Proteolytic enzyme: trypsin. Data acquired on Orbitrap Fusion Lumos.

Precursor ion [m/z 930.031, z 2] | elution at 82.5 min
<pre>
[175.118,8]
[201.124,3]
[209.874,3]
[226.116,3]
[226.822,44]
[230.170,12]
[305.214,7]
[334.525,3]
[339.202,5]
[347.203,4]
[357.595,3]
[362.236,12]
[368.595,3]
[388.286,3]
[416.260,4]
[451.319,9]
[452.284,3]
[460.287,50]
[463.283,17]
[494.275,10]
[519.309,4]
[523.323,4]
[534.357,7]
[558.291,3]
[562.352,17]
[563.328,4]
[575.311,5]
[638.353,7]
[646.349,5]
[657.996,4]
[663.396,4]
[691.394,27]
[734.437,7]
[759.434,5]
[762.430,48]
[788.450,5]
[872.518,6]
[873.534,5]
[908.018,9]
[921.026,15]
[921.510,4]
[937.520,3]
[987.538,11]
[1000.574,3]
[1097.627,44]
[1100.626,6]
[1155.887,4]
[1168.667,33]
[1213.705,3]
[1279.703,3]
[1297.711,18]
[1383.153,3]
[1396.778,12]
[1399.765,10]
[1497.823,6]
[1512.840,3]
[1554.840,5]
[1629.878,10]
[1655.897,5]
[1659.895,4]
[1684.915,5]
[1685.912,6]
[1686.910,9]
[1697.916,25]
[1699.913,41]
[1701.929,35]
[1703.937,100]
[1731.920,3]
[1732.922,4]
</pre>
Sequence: [TMTpro]-GTVEAPQLLADITAR (99%)
PTMs: a TMTpro tag on the N-terminus | Elemental formula: C75[13C]7H140N20[15N]2O26 | Matched intensity: 53% | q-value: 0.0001 | Neutral mass: 1858.047 Da | Stretches of unproven order: T13-A14
Fragment assignments:
ion	m/z
y1	175.118
internal TV	201.124
internal PQ	226.116
tag ion	305.214
internal PQL	339.202
y3	347.203
b1	362.236
internal PQLL	452.284
y4	460.287
b2	463.283
internal PQLLA	523.323
a3	534.357
y5-NH3	558.291
b3	562.352
y5	575.311
internal PQLLAD	638.353
y6	646.349
a4	663.396
b4	691.394
a5	734.437
y7	759.434
b5	762.430
y8	872.518
precursor-H2O^2+	921.026
precursor-NH3^2+	921.510
b7	987.538
y9	1000.574
y10	1097.627
b8	1100.626
y11	1168.667
b9	1213.705
y12-H2O	1279.703
y12	1297.711
y13	1396.778
b11	1399.765
y14	1497.823
b12	1512.840